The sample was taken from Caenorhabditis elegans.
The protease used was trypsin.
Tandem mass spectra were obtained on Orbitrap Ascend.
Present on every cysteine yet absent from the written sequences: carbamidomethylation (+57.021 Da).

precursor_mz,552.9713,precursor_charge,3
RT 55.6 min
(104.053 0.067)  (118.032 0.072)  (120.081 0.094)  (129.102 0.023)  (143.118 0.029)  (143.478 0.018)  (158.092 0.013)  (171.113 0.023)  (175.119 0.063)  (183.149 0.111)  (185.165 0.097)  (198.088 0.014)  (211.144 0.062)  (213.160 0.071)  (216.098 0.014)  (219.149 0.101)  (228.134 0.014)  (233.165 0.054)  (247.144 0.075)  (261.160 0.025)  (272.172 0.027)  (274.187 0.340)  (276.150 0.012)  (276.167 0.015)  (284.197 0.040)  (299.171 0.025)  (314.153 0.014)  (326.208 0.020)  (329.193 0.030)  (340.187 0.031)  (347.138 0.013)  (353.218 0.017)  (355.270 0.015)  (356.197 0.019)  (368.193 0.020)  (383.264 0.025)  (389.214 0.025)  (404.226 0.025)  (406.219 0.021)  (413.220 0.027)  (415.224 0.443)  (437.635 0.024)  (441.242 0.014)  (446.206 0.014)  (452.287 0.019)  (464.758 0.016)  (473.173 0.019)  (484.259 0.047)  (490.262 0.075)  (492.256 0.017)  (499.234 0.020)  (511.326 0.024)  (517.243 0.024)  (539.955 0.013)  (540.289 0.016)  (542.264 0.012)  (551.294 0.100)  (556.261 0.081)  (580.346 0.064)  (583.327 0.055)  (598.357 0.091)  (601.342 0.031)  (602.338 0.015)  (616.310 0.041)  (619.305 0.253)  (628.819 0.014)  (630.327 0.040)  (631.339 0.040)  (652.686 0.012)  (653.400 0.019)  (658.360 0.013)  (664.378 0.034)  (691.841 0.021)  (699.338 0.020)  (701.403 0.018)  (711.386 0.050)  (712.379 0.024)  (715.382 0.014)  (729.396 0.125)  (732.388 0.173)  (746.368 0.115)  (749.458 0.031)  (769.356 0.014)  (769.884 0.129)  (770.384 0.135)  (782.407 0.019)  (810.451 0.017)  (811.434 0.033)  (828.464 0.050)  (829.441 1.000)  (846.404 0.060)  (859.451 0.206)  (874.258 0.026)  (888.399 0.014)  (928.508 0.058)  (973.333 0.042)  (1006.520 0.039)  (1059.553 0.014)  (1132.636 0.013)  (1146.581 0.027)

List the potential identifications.
LVAVQSMVPLETDVR
Reliability: high, 99%

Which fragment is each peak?
ion	m/z
y7	829.441
y7(2+)	415.224
y2	274.187
y5	619.305
y6	732.388
b7	729.396
internal PL-CO	183.149
a2	185.165
b6	598.357
internal PLETD	556.261
y4	490.262
b2	213.160
immonium M	104.053
b6-H2O	580.346
y1	175.119
internal PL	211.144
y8	928.508
b8	828.464
b7-H2O	711.386
b3	284.197
b8-NH3	811.434
internal PLE	340.187
internal VA-CO	143.118
y10	1146.581
internal AVQ	299.171
y3	389.214
b4	383.264
b5	511.326
internal VA	171.113
y7-H2O(2+)	406.219
a7	701.403
b8-H2O	810.451
y8(2+)	464.758
a4	355.270
internal VQ	228.134
internal QS	216.098
y9	1059.553
y11-H2O(2+)	628.819
internal VQSM	446.206
internal QS-H2O	198.088
y1-NH3	158.092
internal QSM	347.138

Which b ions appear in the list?
b2, b3, b4, b5, b6, b7 and b8.

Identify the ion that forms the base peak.
Ion y7 is the peak at m/z 829.441: the last 7 residues (PLETDVR), charge 1+.

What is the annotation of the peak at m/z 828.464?
m/z 828.464 is assigned as b8, that is, the first 8 residues (LVAVQSMV), charge 1+.

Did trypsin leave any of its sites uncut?
None.